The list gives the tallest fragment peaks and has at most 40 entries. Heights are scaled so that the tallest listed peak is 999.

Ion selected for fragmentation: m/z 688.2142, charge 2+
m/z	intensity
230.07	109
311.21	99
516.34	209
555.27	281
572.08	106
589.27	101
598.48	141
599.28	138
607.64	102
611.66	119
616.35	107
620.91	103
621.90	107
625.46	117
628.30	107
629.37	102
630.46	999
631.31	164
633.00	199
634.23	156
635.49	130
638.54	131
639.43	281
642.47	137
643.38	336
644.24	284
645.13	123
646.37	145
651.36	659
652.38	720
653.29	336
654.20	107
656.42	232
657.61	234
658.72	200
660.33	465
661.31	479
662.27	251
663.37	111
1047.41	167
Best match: YM[+15.9949]EDSTY[+79.9663]Y[+79.9663]K
Confidence: 30%
Also possible: YM[+15.9949]EDS[+79.9663]TY[+79.9663]YK - 25%; YM[+15.9949]EDS[+79.9663]TYY[+79.9663]K - 10%; YM[+15.9949]EDS[+79.9663]T[+79.9663]YYK - 10%
The fragments leave the site open.
Fragment matches (first sequence):
311.21 b2
555.27 b4
633.00 y3
642.47 b5
1047.41 y7-18

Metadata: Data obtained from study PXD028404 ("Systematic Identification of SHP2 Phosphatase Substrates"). The sample derives from Homo sapiens. Experimental condition: strain: HEK293 SHP2 knockout; material: cells; genotype: wild-type SHP2; treatment: EGF; extract: global, PT66 phosphotyrosine antibody and PolyMAC enrichment. Proteins were cut into peptides with trypsin. Fragmentation: CID; instrument: LTQ Orbitrap Velos. Expect fragment mass errors of up to 0.5 m/z.